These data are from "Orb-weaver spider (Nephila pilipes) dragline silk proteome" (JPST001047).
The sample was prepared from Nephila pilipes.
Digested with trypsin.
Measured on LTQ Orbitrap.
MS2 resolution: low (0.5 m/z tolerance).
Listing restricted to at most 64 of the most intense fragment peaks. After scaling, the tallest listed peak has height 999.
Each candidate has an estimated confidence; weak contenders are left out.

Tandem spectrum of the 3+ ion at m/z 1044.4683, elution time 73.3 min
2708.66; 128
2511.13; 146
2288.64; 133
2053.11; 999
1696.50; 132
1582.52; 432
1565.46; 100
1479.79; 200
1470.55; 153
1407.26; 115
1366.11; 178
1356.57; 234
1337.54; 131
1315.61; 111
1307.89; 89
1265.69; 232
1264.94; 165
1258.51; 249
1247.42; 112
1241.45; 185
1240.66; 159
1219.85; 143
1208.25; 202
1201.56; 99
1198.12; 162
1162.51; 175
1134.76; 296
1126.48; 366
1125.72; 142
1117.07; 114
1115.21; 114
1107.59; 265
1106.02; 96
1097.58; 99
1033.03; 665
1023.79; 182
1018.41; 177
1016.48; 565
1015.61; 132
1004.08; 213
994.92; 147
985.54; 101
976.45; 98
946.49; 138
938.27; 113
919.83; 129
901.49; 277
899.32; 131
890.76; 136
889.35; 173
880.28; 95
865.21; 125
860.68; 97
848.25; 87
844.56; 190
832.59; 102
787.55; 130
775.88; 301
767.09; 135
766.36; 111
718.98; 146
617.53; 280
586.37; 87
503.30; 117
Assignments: 503.30: y5; 617.53: y6 +N; 787.55: y8 +GL; 844.56: y9 +G; 901.49: y10 +G; 1016.48: y11 +N(deam); 718.98: y15^2; 775.88: y16^2 +N; 832.59: y17^2 +L; 889.35: y19^2 +GG; 946.49: y20^2 +N; 1004.08: y21^2 +D; 1106.02: y23^2 +GF; 1134.76: y24^2 +G; 1208.25: y25^2 +M(ox); 1264.94: y26^2 +N; 1407.26: y30^2; 1240.66: b13; 848.25: b18^2; 899.32: b19^2 +T; 1201.56: b26^2; 1258.51: b27^2 +L; 767.09: y16-H2O^2; 2511.13: y26-H2O; 586.37: b7-NH3; 1337.54: b14-NH3; 1356.57: b29-H2O^2; 1125.72: y24-H2O^2 or b12
Peptide: GFNGGGLNM(ox)GGFDNGGLNTDGFN(deam)GGGLNTGGLR
Chance of being right: 0.40
Other candidates: GFNGGGLNM(ox)GGFDNGGLN(deam)TDGFNGGGLNTGGLR - 0.35; GFNGGGLNM(ox)GGFDN(deam)GGLNTDGFNGGGLNTGGLR - 0.10
Too few site-determining ions to place the modification firmly.